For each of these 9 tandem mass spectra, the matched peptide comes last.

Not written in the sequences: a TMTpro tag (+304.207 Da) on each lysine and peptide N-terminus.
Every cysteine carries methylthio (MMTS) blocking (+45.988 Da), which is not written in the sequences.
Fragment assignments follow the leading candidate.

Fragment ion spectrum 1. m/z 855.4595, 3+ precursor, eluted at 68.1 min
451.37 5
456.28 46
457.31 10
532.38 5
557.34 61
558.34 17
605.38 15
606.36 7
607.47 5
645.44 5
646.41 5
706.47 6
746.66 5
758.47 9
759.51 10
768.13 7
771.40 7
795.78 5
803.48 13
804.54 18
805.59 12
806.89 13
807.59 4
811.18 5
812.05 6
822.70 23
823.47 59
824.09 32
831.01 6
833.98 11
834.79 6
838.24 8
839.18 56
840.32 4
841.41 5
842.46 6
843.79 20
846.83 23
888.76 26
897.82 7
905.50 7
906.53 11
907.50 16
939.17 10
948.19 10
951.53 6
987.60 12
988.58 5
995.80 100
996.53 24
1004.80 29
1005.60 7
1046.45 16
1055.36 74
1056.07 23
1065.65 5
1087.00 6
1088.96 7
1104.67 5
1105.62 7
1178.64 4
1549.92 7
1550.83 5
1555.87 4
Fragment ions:
y4: 456.28
y5: 557.34
y7: 771.40
y8: 842.46
b3: 532.38
b5: 706.47
b6: 803.48
b8: 987.60
b13^2: 768.13
b17^2: 948.19
b18^2: 1004.80
b19^2: 1055.36
b16-18^2: 888.76
b17-18^2: 939.17
b18-18^2: 995.80
y4 13C: 457.31
y5 13C: 558.34
b8 13C: 988.58
Possible sequences:
* GVASSPAISFGQQSTATLTPSPR [90%]
Molecular formula: C105[13C]7H183N29[15N]2O37
Stretches of unproven order: G1-A3, A7-I8, S9-Q13, S14-T15, P20-R23

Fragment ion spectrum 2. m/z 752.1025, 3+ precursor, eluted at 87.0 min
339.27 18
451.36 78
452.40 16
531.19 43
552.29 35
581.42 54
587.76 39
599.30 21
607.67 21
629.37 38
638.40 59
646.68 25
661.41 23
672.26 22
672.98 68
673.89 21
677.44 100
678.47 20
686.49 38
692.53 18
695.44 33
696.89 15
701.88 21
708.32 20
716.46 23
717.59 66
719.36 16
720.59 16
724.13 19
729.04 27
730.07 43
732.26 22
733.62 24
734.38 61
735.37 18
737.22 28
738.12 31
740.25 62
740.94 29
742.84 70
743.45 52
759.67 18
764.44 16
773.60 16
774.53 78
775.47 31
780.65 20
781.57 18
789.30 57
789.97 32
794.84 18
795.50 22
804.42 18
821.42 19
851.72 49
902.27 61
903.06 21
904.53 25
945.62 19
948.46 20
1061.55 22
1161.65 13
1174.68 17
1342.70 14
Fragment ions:
y1: 451.36
y3: 677.44
y3^2: 339.27
y4: 764.44
y5: 821.42
y10^2: 692.53
y11^2: 740.94
b4: 661.41
b5: 774.53
b11^2: 717.59
b13^2: 789.30
b15^2: 902.27
y5-17: 804.42
b12-18^2: 737.22
b13-18^2: 780.65
y1 13C: 452.40
y3 13C: 678.47
b5 13C: 775.47
Possible sequences:
* SLGVLPFTLNSGSPEK [90%]
Molecular formula: C90[13C]14H170N20[15N]4O30
Stretches of unproven order: S1-V4, F7-S11, P14-E15

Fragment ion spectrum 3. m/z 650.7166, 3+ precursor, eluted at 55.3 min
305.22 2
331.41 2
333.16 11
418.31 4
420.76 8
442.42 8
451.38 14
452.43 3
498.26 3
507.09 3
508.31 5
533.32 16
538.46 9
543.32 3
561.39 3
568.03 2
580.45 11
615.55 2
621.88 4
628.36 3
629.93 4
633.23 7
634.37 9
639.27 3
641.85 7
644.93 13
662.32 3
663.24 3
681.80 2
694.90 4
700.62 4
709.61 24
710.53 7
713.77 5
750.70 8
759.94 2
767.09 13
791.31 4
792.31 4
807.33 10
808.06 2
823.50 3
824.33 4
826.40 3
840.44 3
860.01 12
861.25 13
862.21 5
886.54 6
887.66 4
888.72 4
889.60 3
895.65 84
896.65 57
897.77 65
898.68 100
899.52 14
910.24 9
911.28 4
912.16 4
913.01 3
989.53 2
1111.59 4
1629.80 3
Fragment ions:
y1: 451.38
y2^2: 442.42
y4^2: 580.45
y6^2: 709.61
y7^2: 767.09
b1: 418.31
b2: 533.32
b3: 662.32
b4: 791.31
b7^2: 750.70
a3: 634.37
y1 13C: 452.43
Possible sequences:
* LDEEFEKK [99%]
Molecular formula: C70[13C]21H147N13[15N]6O26
Stretches of unproven order: F5-E6

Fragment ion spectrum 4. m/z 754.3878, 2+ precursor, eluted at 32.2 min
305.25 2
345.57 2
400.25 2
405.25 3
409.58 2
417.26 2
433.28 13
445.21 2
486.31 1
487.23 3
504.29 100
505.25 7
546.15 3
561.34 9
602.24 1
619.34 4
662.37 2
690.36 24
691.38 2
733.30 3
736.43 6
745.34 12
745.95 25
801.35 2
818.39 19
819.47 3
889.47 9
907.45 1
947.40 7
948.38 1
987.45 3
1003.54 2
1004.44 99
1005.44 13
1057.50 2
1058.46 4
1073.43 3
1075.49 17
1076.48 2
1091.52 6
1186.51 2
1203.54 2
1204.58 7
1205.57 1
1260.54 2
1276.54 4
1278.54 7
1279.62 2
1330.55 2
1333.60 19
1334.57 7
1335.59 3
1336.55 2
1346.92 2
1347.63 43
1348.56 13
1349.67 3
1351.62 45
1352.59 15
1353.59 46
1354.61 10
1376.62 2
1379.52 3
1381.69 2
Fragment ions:
y3: 417.26
y4: 504.29
y5: 619.34
y6^2: 345.57
y8: 947.40
y9: 1075.49
b1: 433.28
b2: 561.34
b5: 889.47
b6: 1004.44
b7: 1091.52
b8: 1204.58
b9: 1333.60
y3-17: 400.25
y4-17: 487.23
y9-18: 1057.50
y9-17: 1058.46
b6-17: 987.45
b7-18: 1073.43
b8-18: 1186.51
a1: 405.25
a3: 662.37
y6 or b3: 690.36
y7 or b4: 818.39
precursor-18^2: 745.34
y4 13C: 505.25
y8 13C: 948.38
b6 13C: 1005.44
y9 13C: 1076.48
b8 13C: 1205.57
b9 13C: 1334.57
Possible sequences:
* QQEQADSLER [99%]
Molecular formula: C55[13C]7H103N17[15N]2O24
Stretches of unproven order: E3-Q4

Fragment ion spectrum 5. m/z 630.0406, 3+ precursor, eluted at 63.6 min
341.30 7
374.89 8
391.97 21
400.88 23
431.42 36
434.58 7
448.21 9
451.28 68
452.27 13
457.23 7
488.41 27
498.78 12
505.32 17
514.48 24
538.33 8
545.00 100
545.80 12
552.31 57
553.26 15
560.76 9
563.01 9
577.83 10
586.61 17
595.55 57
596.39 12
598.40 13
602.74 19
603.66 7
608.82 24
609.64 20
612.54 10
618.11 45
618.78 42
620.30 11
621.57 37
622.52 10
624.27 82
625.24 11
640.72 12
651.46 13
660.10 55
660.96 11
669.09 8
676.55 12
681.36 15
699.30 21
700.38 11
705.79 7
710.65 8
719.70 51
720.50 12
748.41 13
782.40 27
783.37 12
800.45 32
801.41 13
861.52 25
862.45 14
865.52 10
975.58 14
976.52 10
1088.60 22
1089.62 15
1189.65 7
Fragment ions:
y1: 451.28
y2: 552.31
y3: 699.30
y4: 800.45
y4^2: 400.88
y5^2: 457.23
y6^2: 514.48
b4: 748.41
b5: 861.52
b5^2: 431.42
b6: 975.58
b6^2: 488.41
b7: 1088.60
b7^2: 545.00
b8: 1189.65
b8^2: 595.55
b9^2: 669.09
b10^2: 719.70
y3-18: 681.36
y3-18^2: 341.30
y4-18: 782.40
b9-18^2: 660.10
precursor-18^3: 624.27
y1 13C: 452.27
y2 13C: 553.26
y3 13C: 700.38
y4 13C: 801.41
b5 13C: 862.45
b6 13C: 976.52
b7 13C: 1089.62
Possible sequences:
* TTQIINITM(ox)TK [99%]
Molecular formula: C70[13C]14H148N16[15N]4O25S
Stretches of unproven order: T1-I4

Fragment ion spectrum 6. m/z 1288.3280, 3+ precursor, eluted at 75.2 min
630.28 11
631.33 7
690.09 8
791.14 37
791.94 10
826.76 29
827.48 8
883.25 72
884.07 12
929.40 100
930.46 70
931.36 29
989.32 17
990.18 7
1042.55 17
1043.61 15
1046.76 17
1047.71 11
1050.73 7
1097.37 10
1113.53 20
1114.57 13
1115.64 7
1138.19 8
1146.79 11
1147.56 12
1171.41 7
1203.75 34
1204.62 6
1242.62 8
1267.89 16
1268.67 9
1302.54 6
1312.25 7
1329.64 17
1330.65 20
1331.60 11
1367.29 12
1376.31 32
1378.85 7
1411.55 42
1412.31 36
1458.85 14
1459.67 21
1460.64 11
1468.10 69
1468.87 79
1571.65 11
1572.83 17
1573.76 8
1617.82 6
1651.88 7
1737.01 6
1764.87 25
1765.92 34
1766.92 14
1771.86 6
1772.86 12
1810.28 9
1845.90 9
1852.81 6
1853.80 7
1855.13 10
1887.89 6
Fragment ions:
y6: 630.28
y9: 929.40
y10: 1042.55
y11: 1113.53
y12: 1242.62
y13: 1329.64
y15: 1571.65
y17: 1771.86
b8: 1378.85
b8^2: 690.09
b10^2: 791.14
b11: 1651.88
b12: 1764.87
b12^2: 883.25
b14^2: 989.32
b15^2: 1046.76
b17^2: 1146.79
b19^2: 1267.89
b22^2: 1411.55
b23^2: 1468.10
b16^2 or y21-18^2: 1097.37
b23-18^2 or y14: 1458.85
y9 13C: 930.46
y11 13C: 1114.57
Possible sequences:
* SPGKAEAESDALPDDTVIESEALPSDIAAEAR [99%]
Molecular formula: C152[13C]14H270N38[15N]4O62
Stretches of unproven order: S1-E8, S9-D10, P13-D14, T16-V17, I18-E19, P24-D26, I27-R32

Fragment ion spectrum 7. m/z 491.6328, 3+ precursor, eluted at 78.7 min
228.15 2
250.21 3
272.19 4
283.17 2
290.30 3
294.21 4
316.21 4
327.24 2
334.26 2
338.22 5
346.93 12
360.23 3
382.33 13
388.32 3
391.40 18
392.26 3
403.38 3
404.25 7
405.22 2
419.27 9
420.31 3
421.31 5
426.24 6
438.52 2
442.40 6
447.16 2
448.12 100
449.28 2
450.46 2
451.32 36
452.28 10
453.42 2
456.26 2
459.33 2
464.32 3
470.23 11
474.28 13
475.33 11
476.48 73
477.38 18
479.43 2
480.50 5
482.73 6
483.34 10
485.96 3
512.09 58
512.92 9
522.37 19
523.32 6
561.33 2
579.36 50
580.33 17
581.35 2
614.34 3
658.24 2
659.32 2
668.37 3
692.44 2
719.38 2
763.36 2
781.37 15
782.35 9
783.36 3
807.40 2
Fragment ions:
y1: 451.32
y2: 522.37
y3: 579.36
y4: 692.44
y4^2: 346.93
y5^2: 403.38
b3: 668.37
b4: 781.37
b4^2: 391.40
b5^2: 448.12
b6^2: 476.48
b7^2: 512.09
y3-18: 561.33
b4-18^2: 382.33
y1 13C: 452.28
y2 13C: 523.32
y3 13C: 580.33
b4 13C: 782.35
Possible sequences:
* MMTILGAK [99%]
Molecular formula: C53[13C]14H119N11[15N]4O16S2
Stretches of unproven order: M1-T3

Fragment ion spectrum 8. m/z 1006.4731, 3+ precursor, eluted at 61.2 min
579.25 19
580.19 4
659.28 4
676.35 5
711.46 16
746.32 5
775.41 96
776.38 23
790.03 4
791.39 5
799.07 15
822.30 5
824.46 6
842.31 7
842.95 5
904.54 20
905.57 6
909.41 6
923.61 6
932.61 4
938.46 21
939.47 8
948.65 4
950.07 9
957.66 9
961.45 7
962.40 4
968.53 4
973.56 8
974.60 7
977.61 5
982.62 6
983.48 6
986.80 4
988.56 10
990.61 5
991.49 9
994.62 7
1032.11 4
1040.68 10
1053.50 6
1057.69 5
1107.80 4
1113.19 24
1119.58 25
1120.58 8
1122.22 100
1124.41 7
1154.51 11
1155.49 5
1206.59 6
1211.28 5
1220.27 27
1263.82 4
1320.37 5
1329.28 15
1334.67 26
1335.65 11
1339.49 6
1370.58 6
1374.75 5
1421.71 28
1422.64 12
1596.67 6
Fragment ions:
y5: 579.25
y7: 775.41
y8: 938.46
y9: 1053.50
y10: 1154.51
y12: 1370.58
y14: 1596.67
y14^2: 799.07
y15^2: 842.31
y17^2: 950.07
y19^2: 1057.69
b3: 676.35
b4: 791.39
b5: 904.54
b6: 991.49
b7: 1119.58
b8: 1206.59
b9: 1334.67
b10: 1421.71
b10^2: 711.46
b12^2: 824.46
b14^2: 932.61
b16^2: 1040.68
b17^2: 1122.22
b19^2: 1220.27
b20^2: 1263.82
b6-18: 973.56
b17-18^2: 1113.19
y5 13C: 580.19
y7 13C: 776.38
b5 13C: 905.57
y8 13C: 939.47
b7 13C: 1120.58
y10 13C: 1155.49
b9 13C: 1335.65
b10 13C: 1422.64
Possible sequences:
* EIEDLSQSQSPESETDYPVSTDTR [99%]
Molecular formula: C119[13C]7H198N30[15N]2O53
Stretches of unproven order: E1-E3, P11-E12, S13-E14, P18-V19, T21-R24

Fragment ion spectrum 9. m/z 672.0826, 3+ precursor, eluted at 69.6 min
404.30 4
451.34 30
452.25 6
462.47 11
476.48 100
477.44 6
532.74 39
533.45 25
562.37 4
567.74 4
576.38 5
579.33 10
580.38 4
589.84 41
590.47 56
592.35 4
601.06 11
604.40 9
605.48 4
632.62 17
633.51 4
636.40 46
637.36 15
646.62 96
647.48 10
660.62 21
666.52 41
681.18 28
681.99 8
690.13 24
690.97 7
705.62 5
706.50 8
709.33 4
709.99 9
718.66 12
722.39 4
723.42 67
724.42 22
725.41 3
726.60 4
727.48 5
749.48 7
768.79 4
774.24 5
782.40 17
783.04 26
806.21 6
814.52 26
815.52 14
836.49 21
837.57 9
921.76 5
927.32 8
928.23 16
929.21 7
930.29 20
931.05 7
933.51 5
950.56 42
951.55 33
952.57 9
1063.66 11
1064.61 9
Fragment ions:
y1: 451.34
y2: 579.33
y3: 636.40
y4: 723.42
y5: 836.49
y6: 950.56
y7: 1063.66
y8^2: 601.06
y12^2: 806.21
b1: 404.30
b3: 604.40
b5: 814.52
b6^2: 476.48
b8^2: 589.84
b9^2: 646.62
b10^2: 690.13
b11^2: 718.66
b12^2: 782.40
y2-17: 562.37
a3: 576.38
b7^2 or y7^2: 532.74
y1 13C: 452.25
y2 13C: 580.38
b3 13C: 605.48
y3 13C: 637.36
y4 13C: 724.42
b5 13C: 815.52
y5 13C: 837.57
Possible sequences:
* VVTPLHINLSGQK [99%]
Molecular formula: C79[13C]14H158N20[15N]4O24
Stretches of unproven order: V2-T3, P4-L5

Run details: Source organism: Homo sapiens. The study used BioID proximity labelling to identify proteins near the receptor tyrosine kinase ALK in neuroblastoma cells. Cells expressing inducible ALK-BirA* fusions were stimulated with ALKAL ligands with or without the ALK inhibitor lorlatinib. Biotinylated proteins were pulled down and quantified by TMT multiplexing. Sample conditions: strain: neuroblastoma cell line expressing inducible ALK-BirA*; material: cells; extract: streptavidin pull-down of biotinylated proteins. Proteolysis was carried out with trypsin. Measured on Orbitrap Fusion Lumos (CID). The fragment scans are low resolution (about ±0.5 m/z).